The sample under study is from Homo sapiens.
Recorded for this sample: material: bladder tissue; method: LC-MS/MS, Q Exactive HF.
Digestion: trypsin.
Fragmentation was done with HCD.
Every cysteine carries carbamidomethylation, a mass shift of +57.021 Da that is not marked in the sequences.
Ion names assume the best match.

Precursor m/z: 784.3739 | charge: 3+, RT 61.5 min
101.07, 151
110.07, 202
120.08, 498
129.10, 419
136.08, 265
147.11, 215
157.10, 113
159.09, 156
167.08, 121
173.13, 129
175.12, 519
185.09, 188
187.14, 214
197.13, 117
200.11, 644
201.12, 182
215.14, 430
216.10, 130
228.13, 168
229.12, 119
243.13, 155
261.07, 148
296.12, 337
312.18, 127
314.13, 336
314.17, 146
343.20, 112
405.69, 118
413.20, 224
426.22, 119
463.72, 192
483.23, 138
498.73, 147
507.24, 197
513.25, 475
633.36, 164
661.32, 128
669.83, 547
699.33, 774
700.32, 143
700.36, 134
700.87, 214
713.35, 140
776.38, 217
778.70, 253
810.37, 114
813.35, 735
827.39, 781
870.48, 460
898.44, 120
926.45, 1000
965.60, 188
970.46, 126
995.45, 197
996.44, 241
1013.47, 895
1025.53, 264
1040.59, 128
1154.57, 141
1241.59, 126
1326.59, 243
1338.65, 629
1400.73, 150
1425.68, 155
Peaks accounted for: 175.12 (y1 +R), 312.18 (y2 +H), 426.22 (y3 +N), 513.25 (y4 +S), 699.33 (y5 +W), 827.39 (y6 +Q), 926.45 (y7 +V), 1025.53 (y8 +V), 1154.57 (y9 +E), 1338.65 (y11 +PS), 669.83 (y11++), 200.11 (b1 +(carb)-R), 483.23 (b4 +PAD), 813.35 (b7 +ESN), 463.72 (b8++ +L), 1013.47 (b9 +S), 507.24 (b9++), 1326.59 (b12 +PSE), 810.37 (y6-NH3), 405.69 (y6-NH3++), 661.32 (y11-NH3++), 995.45 (b9-H2O), 996.44 (b9-NH3), 498.73 (b9-NH3++), 778.70 (prec-NH3+++), 157.10 (SP-CO internal), 167.08 (SP-H2O internal), 173.13 (LS-CO internal), 185.09 (SP internal), 201.12 (LS internal), 228.13 (NL internal), 229.12 (EV internal), 296.12 (PSE-H2O internal), 314.13 (PSE internal), 413.20 (PSEV internal), 101.07 (Q immonium), 110.07 (H immonium), 159.09 (W immonium)
Sequence: (carb)-RPADESNLSPSEVVQWSNHR, confident
Chemical formula: C98H151N33O35
Calculated mass: 2350.1050 Da
Precursor error: -2.2 ppm
Share of listed intensity explained: 69%
Organism: Homo sapiens
Measured neutral mass: 2350.100 Da